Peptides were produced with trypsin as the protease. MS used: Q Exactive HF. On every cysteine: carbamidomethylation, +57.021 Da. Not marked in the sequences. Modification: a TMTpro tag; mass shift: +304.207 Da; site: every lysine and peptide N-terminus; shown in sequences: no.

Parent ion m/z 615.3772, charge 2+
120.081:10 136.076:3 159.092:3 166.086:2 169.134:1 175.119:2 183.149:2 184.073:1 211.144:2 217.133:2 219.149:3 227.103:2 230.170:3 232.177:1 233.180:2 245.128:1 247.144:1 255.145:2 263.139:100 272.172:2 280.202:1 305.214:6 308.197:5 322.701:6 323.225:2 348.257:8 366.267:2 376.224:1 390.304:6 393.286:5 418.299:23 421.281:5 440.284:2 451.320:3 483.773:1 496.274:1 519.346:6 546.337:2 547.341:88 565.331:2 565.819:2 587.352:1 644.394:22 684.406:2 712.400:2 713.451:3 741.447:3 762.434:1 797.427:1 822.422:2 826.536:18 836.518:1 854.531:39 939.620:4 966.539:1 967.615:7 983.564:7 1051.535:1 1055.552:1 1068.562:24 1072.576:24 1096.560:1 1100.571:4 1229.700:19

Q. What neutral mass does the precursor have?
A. The value is 1228.740 Da, the product of (m/z − 1.00728) and 2.

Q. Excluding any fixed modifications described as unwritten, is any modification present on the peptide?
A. No.

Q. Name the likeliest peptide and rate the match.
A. LEPPLIPF
Est. probability: 99%

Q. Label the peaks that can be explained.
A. 166.086 y(1), 263.139 y(2), 376.224 y(3), 418.299 b(1), 547.341 b(2), 644.394 b(3), 741.447 b(4), 854.531 b(5), 967.615 b(6), 245.128 y(2)-H2O, 836.518 b(5)-H2O, 390.304 a(1), 519.346 a(2), 713.451 a(4), 826.536 a(5), 939.620 a(6), 183.149 internal-PL-CO, 211.144 internal-PL, 227.103 internal-EP, 308.197 internal-PPL, 421.281 internal-PPLI, 120.081 immonium F, 305.214 cleaved tag

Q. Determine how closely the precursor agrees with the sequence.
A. The m/z calculates to 615.3769, so the error is +0.5 ppm.

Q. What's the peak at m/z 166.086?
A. m/z 166.086, ion y(1), the last residue (F), charge 1+.